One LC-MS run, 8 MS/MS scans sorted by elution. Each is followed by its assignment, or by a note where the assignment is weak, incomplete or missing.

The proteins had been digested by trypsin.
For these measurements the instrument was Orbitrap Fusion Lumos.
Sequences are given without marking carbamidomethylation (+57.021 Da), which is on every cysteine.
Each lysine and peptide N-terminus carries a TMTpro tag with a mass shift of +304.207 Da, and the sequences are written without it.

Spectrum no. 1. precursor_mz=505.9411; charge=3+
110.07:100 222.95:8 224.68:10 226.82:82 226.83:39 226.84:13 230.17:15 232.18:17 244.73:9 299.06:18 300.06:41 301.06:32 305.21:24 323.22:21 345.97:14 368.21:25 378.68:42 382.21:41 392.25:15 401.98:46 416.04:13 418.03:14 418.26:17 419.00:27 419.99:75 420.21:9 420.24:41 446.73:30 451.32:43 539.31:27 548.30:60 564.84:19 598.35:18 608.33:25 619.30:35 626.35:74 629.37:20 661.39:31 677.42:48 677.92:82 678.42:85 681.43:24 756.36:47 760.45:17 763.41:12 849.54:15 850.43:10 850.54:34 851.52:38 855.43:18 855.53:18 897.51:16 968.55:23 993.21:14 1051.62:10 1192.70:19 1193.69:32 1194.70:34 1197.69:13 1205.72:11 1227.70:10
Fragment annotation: 619.30 = y5, 756.36 = y6, 378.68 = y6²⁺, 855.43 = y7, 420.24 = b1, 548.30 = b2, 661.39 = b3, 760.45 = b4, 897.51 = b5, 392.25 = a1, 110.07 = H immonium, 305.21 = cleaved tag
Peptide call: N(deam)QLVHDETVR (confidence 95%)
Calculated mass: 1514.8014 Da; Precursor mass error: +0.1 ppm; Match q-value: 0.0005; Measured neutral mass: 1514.801 Da; Order taken from the database: D6-R10

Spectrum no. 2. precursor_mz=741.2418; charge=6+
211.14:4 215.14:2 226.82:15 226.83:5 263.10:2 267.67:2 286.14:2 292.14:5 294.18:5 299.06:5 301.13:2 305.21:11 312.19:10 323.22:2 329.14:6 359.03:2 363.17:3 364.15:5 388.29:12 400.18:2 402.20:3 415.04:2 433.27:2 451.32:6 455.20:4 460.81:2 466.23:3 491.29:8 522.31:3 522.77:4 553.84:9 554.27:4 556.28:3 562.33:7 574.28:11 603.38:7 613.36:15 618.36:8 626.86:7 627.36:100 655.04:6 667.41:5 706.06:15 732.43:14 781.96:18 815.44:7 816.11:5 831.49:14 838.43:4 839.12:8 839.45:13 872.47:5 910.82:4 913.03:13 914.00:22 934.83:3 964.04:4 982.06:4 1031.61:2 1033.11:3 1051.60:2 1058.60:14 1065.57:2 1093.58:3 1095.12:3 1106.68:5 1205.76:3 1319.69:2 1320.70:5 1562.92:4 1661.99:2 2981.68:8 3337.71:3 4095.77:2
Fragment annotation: 460.81 = y5²⁺, 1106.68 = y7, 553.84 = y7²⁺, 1205.76 = y8, 603.38 = y8²⁺, 667.41 = y9²⁺, 1562.92 = y12, 781.96 = y12²⁺, 1661.99 = y13, 831.49 = y13²⁺, 913.03 = y14²⁺, 1058.60 = y17²⁺, 706.06 = y17³⁺, 815.44 = y20³⁺, 839.12 = y21³⁺, 491.29 = b1, 562.33 = b2, 627.36 = b6²⁺, 732.43 = b8²⁺, 914.00 = b11²⁺, 618.36 = b6-H2O²⁺, 211.14 = int PL, 215.14 = int LT, 263.10 = int FD, 286.14 = int DVA, 292.14 = int PGH, 294.18 = int PLT-H2O, 301.13 = int HY, 312.19 = int PLT, 329.14 = int AEQ, 363.17 = int APGH, 364.15 = int TFD, 400.18 = int AEQA, 455.20 = int PGHY, 554.27 = int PGHYV, 574.28 = int PLTFD, 305.21 = cleaved tag, 839.45 = y21³⁺ isotope
Peptide call: WAGDSKPLTFDVAEQAPGHYVGTAQVGETVIKR via the M+2 peak (confidence 90%)
Calculated mass: 4439.4059 Da; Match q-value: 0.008; Measured neutral mass: 4441.407 Da (M+2 peak); Order taken from the database: G3-K6, P7-L8, T9-D11, E14-A16, P17-H19, G22-A24, G27-E28, T29-R33

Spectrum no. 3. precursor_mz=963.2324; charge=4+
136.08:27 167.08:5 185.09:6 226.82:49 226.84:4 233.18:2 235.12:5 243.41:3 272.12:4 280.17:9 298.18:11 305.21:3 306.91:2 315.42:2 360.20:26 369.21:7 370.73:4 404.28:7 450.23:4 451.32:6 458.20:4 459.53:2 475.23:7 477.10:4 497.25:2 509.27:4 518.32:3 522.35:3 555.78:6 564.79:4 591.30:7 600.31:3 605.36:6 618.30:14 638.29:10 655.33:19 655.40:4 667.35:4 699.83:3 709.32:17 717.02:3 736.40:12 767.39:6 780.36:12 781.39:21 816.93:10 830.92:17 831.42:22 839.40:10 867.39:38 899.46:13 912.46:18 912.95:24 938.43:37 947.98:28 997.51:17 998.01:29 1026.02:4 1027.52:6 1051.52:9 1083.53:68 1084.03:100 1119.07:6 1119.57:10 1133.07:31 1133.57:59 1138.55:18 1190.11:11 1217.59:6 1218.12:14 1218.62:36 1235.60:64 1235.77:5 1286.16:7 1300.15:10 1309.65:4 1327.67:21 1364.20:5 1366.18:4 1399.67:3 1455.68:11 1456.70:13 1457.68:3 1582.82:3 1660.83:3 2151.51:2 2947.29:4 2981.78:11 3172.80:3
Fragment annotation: 360.20 = y3, 475.23 = y4, 638.29 = y5, 709.32 = y6, 780.36 = y7, 867.39 = y8, 938.43 = y9, 1051.52 = y10, 1138.55 = y11, 404.28 = b1, 518.32 = b2, 605.36 = b3, 736.40 = b4, 899.46 = b5, 1027.52 = b6, 1327.67 = b9, 781.39 = b11²⁺, 1660.83 = b12, 830.92 = b12²⁺, 912.46 = b13²⁺, 947.98 = b14²⁺, 997.51 = b15²⁺, 1026.02 = b16²⁺, 1083.53 = b17²⁺, 1133.07 = b18²⁺, 1218.12 = b20²⁺, 458.20 = y4-NH3, 1309.65 = b9-H2O, 235.12 = int PH, 272.12 = int VGD, 497.25 = int PHVY, 667.35 = int PHVYAV, 136.08 = Y immonium, 305.21 = cleaved tag, 831.42 = b12²⁺ isotope, 912.95 = b13²⁺ isotope, 998.01 = b15²⁺ isotope, 1084.03 = b17²⁺ isotope, 1133.57 = b18²⁺ isotope, 1218.62 = b20²⁺ isotope
Peptide call: VNSMYQTAQPHVYAVGDVIGYP(ox)SLASAAYDQGR via the M+1 peak (confidence 90%)
Calculated mass: 3847.8800 Da; Measured neutral mass: 3848.900 Da (M+1 peak); Order taken from the database: T7-Q9, P10-H11, I19-G20, Y21-P22, Q31-R33

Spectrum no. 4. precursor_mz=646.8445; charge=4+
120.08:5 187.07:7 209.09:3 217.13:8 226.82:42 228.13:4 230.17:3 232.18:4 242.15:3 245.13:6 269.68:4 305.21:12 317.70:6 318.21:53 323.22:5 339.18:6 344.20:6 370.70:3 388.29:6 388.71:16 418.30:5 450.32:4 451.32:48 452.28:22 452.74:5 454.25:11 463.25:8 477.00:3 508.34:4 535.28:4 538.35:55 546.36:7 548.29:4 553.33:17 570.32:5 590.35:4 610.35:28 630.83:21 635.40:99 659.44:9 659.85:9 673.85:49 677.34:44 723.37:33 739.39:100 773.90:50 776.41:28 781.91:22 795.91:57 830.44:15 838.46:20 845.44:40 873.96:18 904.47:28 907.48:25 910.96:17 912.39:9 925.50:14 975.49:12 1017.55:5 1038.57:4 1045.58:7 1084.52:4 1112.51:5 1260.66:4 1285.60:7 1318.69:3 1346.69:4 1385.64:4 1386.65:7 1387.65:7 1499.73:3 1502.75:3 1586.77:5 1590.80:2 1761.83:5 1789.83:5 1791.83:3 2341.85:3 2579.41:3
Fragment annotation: 451.32 = y1, 538.35 = y2, 269.68 = y2²⁺, 635.40 = y3, 318.21 = y3²⁺, 1260.66 = y8, 630.83 = y8²⁺, 723.37 = y10²⁺, 773.90 = y11²⁺, 830.44 = y12²⁺, 873.96 = y13²⁺, 452.28 = b1, 553.33 = b2, 610.35 = b3, 739.39 = b4, 838.46 = b5, 925.50 = b6, 1038.57 = b7, 907.48 = b6-H2O, 187.07 = int GE, 217.13 = int PF-CO, 245.13 = int PF, 344.20 = int PFV, 120.08 = F immonium, 305.21 = cleaved tag
Peptide call: FTGEVSLTGQPFVMEPSK plus a sodium ion in place of a proton (+21.982 Da), site not determined (confidence 90%)
Measured neutral mass: 2583.349 Da

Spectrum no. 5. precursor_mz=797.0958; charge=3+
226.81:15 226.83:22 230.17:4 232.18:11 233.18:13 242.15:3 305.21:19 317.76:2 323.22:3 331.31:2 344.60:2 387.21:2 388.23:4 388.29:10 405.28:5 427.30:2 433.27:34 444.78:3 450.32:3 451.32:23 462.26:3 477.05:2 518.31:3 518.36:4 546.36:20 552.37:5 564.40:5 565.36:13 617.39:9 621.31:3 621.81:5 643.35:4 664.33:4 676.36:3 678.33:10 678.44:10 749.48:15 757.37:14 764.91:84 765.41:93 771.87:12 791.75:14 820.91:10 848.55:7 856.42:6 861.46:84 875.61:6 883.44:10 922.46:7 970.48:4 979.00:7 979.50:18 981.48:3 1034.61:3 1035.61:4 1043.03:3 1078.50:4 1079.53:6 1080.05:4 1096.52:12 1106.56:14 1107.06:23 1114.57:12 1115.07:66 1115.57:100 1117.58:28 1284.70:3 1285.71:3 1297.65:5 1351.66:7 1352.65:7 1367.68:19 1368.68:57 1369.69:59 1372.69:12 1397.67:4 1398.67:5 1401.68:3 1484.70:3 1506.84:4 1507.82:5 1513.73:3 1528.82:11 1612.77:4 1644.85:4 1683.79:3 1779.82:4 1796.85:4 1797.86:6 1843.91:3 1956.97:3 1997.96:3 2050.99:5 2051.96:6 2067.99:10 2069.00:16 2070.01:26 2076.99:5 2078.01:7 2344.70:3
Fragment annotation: -
Peptide call: unidentified
Measured neutral mass: 2388.266 Da

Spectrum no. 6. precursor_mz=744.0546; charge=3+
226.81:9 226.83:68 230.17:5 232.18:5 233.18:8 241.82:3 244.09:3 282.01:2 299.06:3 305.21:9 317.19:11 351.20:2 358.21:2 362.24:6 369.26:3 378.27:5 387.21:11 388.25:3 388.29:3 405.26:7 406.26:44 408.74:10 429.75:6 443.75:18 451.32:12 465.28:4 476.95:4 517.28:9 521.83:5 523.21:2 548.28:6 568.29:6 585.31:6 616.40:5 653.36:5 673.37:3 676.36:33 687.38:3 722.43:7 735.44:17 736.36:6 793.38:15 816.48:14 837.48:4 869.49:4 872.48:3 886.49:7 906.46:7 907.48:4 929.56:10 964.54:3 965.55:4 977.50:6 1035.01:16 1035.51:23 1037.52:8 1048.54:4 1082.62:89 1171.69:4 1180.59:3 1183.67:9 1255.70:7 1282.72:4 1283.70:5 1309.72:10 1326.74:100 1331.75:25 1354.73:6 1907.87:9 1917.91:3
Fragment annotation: 548.28 = y4, 736.36 = y6, 793.38 = y7, 906.46 = y8, 977.50 = y9, 1048.54 = y10, 676.36 = b4, 886.49 = b6, 1180.59 = b8, 305.21 = cleaved tag
Peptide call: ADGQPIFM(ox)AAIGSTPFER via the M+2 peak (confidence 90%)
Calculated mass: 2227.1268 Da; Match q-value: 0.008; Measured neutral mass: 2229.142 Da (M+2 peak); Order taken from the database: A1-Q4, P5-I6, F7-M8, S13-T14, P15-R18

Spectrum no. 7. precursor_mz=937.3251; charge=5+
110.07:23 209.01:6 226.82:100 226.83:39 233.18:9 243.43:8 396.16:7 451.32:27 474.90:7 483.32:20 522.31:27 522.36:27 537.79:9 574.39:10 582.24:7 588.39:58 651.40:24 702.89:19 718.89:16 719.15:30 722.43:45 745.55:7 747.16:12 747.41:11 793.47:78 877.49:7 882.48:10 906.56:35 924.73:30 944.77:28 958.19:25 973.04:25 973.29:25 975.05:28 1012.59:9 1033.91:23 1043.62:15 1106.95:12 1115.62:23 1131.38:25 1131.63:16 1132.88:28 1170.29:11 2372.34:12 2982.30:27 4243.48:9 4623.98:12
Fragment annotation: 451.32 = y1, 522.36 = y2, 651.40 = y3, 722.43 = y4, 793.47 = y5, 906.56 = y6, 1043.62 = y7, 522.31 = y7²⁺, 483.32 = b3²⁺, 588.39 = b5²⁺, 877.49 = b14³⁺, 958.19 = b16³⁺, 110.07 = H immonium
Peptide call: VKEPLPDEYELM(ox)KENQILYTYLHLAAEAK via the M+1 peak (confidence 80%); else VKEPLP(ox)DEYELMKENQILYTYLHLAAEAK via the M+1 peak (confidence 10%)
The fragments leave the site open.
Measured neutral mass: 4681.589 Da (M+1 peak)

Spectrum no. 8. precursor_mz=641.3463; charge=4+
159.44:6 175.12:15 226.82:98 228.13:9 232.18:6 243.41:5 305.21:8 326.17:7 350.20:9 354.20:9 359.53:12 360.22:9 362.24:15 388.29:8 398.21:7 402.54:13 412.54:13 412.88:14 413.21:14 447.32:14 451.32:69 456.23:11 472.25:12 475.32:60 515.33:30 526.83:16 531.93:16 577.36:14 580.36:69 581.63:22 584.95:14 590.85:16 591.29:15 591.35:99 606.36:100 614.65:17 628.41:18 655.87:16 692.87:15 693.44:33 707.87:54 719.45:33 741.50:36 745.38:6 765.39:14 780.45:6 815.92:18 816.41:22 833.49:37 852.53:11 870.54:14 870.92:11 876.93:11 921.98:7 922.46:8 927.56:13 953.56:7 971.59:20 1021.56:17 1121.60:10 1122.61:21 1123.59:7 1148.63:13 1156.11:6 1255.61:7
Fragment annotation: 451.32 = y1, 580.36 = y2, 693.44 = y3, 707.87 = y10²⁺, 765.39 = y11²⁺, 815.92 = y12²⁺, 922.46 = y14²⁺, 362.24 = b1, 475.32 = b2, 606.36 = b3, 719.45 = b4, 833.49 = b5, 1148.63 = b8, 447.32 = a2, 305.21 = cleaved tag, 816.41 = y12²⁺ isotope
Peptide call: GLMLNVTDPASIESVLEK and a calcium ion in place of two protons (+37.947 Da), position not fixed by the fragments (confidence 90%)
Measured neutral mass: 2561.356 Da